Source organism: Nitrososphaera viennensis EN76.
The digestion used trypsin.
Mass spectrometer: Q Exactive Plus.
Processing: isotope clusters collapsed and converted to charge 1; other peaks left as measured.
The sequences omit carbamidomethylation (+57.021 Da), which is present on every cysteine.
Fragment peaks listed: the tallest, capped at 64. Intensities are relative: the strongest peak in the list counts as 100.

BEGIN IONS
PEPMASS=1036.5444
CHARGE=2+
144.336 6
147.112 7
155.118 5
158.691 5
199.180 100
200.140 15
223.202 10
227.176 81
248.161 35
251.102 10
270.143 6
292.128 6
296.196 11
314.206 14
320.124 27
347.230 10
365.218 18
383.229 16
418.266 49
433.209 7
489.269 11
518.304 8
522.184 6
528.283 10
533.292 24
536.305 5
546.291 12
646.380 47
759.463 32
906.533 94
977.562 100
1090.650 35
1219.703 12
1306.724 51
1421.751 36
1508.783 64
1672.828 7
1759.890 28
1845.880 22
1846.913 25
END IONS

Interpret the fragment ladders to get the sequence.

Converting the precursor at m/z 1036.5444 (2+) to neutral mass gives 2071.074 Da.

y series read C-terminus first; origin at water plus a proton (19.018):
y1 147.112: +128.094 = K
y2 248.161: +101.049 = T
y3 347.230: +99.069 = V
y4 418.266: +71.036 = A
y5 533.292: +115.026 = D
y6 646.380: +113.088 = L/I
y7 759.463: +113.083 = L/I
y8 906.533: +147.070 = F
y9 977.562: +71.029 = A
y10 1090.650: +113.088 = L/I
y11 1219.703: +129.053 = E
y12 1306.724: +87.021 = S
y13 1421.751: +115.027 = D
y14 1508.783: +87.032 = S
Gap between the last y ion and the whole peptide (MH+): 563.30 = a gap of unknown composition

b ions read from the N-terminal end; the starting point is a proton (1.007):
b2 227.176: +226.169 = perhaps L/I + L/I
b3 314.206: +87.030 = S

Joining the ladders at b 314.206 and y 1508.783: 250.10 = possibly S + Y (order not shown)

Putting the steps together: <gap 226.169>S<gap 250.10>SDSELAFLLDAVTK. This is not a full sequence. I and L are not distinguished.

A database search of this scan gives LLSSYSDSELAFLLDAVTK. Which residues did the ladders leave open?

Gap 226.169 -> LL (226.168)
Gap 250.10 -> SY (250.095)
Whole peptide: calculated 2071.073 Da, measured 2071.074.

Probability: 0.99
Ions assigned: [(147.112, "y1"), (199.180, "a2"), (227.176, "b2"), (248.161, "y2"), (251.102, "internal SY"), (296.196, "b3-18"), (314.206, "b3"), (347.230, "y3"), (383.229, "b4-18"), (418.266, "y4"), (489.269, "internal FLLD"), (533.292, "y5"), (546.291, "b5-18"), (646.380, "y6"), (759.463, "y7"), (906.533, "y8"), (977.562, "y9"), (1090.650, "y10"), (1219.703, "y11"), (1306.724, "y12"), (1421.751, "y13"), (1508.783, "y14")]